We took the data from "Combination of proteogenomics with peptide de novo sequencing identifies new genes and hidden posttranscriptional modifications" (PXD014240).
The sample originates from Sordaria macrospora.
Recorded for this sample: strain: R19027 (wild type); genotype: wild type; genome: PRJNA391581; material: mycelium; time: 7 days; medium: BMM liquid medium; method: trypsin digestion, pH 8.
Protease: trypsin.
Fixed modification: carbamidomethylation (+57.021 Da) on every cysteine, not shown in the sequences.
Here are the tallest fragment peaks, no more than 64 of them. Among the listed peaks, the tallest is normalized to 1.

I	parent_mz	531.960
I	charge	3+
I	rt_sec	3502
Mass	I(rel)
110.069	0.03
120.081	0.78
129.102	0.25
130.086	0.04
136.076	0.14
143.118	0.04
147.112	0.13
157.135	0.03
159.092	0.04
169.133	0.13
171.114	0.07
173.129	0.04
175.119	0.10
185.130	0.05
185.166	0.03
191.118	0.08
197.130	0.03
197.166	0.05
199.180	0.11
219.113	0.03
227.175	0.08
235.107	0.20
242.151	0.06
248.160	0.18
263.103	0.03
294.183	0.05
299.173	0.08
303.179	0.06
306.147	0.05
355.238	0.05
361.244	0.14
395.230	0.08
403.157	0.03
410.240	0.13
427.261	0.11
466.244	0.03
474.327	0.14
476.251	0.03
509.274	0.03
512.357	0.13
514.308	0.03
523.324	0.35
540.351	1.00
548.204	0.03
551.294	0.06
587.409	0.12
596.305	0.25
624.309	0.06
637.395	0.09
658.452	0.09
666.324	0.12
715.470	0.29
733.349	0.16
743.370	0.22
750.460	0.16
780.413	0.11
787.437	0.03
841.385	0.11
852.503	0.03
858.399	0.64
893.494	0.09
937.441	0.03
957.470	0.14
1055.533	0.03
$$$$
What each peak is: 147.112 -> y1+, 294.183 -> y2+, 395.230 -> y3+, 509.274 -> y4+, 596.305 -> y5+, 743.370 -> y6+, 858.399 -> y7+, 957.470 -> y8+, 427.261 -> b4+, 540.351 -> b5+, 637.395 -> b6+, 129.102 -> y1-H2O+, 130.086 -> y1-NH3+, 841.385 -> y7-NH3+, 410.240 -> b4-NH3+, 523.324 -> b5-NH3+, 512.357 -> a5+, 157.135 -> internal-LA-CO, 169.133 -> internal-PV-CO, 185.130 -> internal-LA, 197.130 -> internal-PV, 235.107 -> internal-FS, 263.103 -> internal-N(deam)F, 299.173 -> internal-LAN, 120.081 -> imm F
Peptide candidates:
1) KLANLPVN(deam)FSNTFK (firm, 99%)
Chemical formula: C74H116N18O21; Theoretical neutral mass: 1592.8562 Da; Explained intensity: 63%; Backbone bonds with an ion: 10 of 13; Organism: Sordaria macrospora; Residues whose order the peaks leave open: K1-N4